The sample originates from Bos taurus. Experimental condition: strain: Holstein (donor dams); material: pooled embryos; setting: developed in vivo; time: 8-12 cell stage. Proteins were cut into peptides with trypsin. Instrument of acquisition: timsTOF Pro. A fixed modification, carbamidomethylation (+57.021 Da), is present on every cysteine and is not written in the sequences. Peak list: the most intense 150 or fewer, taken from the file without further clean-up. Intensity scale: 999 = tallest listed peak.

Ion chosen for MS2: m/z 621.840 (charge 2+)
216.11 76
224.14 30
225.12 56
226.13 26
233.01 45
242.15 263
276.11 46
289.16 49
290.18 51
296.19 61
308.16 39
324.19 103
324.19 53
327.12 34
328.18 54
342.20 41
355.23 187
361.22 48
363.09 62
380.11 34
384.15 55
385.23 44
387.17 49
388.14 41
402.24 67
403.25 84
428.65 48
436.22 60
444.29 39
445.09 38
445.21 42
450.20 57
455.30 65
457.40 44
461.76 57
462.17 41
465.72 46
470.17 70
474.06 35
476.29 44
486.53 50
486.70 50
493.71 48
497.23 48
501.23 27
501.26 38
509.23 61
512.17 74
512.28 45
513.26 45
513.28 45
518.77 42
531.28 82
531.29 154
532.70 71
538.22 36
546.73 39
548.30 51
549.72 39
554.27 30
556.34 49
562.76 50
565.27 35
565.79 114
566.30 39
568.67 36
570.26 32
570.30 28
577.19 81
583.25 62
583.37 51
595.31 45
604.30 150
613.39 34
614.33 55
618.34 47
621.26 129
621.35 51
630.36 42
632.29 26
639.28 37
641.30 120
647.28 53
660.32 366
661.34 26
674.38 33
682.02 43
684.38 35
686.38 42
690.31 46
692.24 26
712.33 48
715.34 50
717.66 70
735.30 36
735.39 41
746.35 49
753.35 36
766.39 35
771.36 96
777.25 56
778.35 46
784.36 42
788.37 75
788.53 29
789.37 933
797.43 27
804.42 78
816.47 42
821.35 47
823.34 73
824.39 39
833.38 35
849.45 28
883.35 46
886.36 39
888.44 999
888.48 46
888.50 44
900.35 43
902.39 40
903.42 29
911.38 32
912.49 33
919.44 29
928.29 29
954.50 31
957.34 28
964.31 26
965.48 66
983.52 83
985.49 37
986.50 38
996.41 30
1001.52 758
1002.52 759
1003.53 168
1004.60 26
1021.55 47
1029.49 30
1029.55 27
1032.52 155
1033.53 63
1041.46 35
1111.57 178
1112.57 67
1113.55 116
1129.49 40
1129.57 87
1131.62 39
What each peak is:
b2-H2O: 224.14
b2: 242.15
y2: 289.16
int LVE: 342.20
b3: 355.23
y3: 402.24
y7-NH3++: 436.22
y8++: 501.26
y4-H2O: 513.28
y4: 531.29
b5-NH3: 566.30
y5: 660.32
y6-H2O: 771.36
y6: 789.37
b7-NH3: 824.39
y7: 888.44
b8: 954.50
y8-H2O: 983.52
y8: 1001.52
y8 isotope: 1002.52
y8 2nd isotope: 1003.53
y9-H2O: 1111.57
y9-H2O isotope: 1112.57
y9: 1129.57
Best hit: IQLVEEELNR - confident
PTMs: none; Chemical formula: C53H91N15O19; Explained intensity: 47%; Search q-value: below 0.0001; Precursor neutral mass: 1241.665 Da; Residues the ladder does not order: N9-R10